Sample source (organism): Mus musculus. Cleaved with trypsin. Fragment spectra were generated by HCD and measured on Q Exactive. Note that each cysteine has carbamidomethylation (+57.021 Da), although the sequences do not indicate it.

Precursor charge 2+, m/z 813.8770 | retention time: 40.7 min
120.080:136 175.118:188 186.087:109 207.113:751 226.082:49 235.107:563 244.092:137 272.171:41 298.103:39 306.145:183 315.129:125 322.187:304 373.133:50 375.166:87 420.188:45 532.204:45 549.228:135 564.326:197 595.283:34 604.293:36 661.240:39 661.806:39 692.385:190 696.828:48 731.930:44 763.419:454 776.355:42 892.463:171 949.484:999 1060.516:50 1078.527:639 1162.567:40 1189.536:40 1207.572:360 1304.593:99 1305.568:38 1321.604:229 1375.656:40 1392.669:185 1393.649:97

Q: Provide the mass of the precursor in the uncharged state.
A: From (m/z − 1.00728) × 2 we get 1625.739 Da.

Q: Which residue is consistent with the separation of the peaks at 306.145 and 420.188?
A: Peak-to-peak difference 114.043; matches asparagine (N), residue mass 114.043.

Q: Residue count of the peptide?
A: 13 residues in total.

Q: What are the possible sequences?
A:
#1 SFANEEGEAQK(gg)FR (0.99)

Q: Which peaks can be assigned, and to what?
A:
175.118 y(1)+
322.187 y(2)+
564.326 y(3)+
692.385 y(4)+
763.419 y(5)+
892.463 y(6)+
949.484 y(7)+
1078.527 y(8)+
1207.572 y(9)+
604.293 y(9)++
1321.604 y(10)+
696.828 y(11)++
235.107 b(2)+
306.145 b(3)+
420.188 b(4)+
549.228 b(5)+
1305.568 b(11)+
1060.516 y(8)-H2O+
595.283 y(9)-H2O++
1304.593 y(10)-NH3+
532.204 b(5)-NH3+
661.240 b(6)-NH3+
207.113 a(2)+
186.087 int AN
226.082 int NE-H2O
244.092 int NE
315.129 int ANE
373.133 int NEE
120.080 immonium F

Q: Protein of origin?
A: Antigen peptide transporter 1 (Tap1, P21958), residues 355 to 367.

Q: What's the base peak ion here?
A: m/z 949.484 is assigned as y(7)+, that is, the last 7 residues (GEAQKFR), charge 1+.

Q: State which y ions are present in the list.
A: y1, y2, y3, y4, y5, y6, y7, y8, y9, y10 and y11.

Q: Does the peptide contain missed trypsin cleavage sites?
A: Count: 0.